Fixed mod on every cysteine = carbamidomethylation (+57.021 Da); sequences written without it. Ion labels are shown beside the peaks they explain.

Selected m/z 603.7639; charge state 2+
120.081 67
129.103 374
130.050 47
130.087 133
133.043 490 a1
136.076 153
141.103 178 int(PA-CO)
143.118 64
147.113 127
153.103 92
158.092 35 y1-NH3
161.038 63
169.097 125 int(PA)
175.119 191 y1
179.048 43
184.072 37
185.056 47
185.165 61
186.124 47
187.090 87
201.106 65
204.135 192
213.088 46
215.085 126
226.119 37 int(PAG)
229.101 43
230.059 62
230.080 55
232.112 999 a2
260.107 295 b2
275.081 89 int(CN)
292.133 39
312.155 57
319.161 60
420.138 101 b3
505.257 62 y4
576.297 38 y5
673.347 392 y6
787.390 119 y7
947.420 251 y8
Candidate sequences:
1. CVCNPAGCLR (confidence 0.99)
Modifications: only the fixed ones | Monoisotopic mass: 1205.5104 Da | Precursor mass error: +2.4 ppm | Intensity explained: 61% | Backbone bonds with an ion: 6 of 9 | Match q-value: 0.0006 | Observed mass: 1205.513 Da

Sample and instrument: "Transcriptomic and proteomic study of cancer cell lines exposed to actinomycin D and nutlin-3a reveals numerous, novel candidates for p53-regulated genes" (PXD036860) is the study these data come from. This sample is of Homo sapiens origin. The sample: strain: A549; time: 48 h; medium: DMEM + 10% FBS 24 h, then serum-free DMEM 24 h. Proteins were cut into peptides with trypsin. Data were collected with HCD fragmentation on Q Exactive.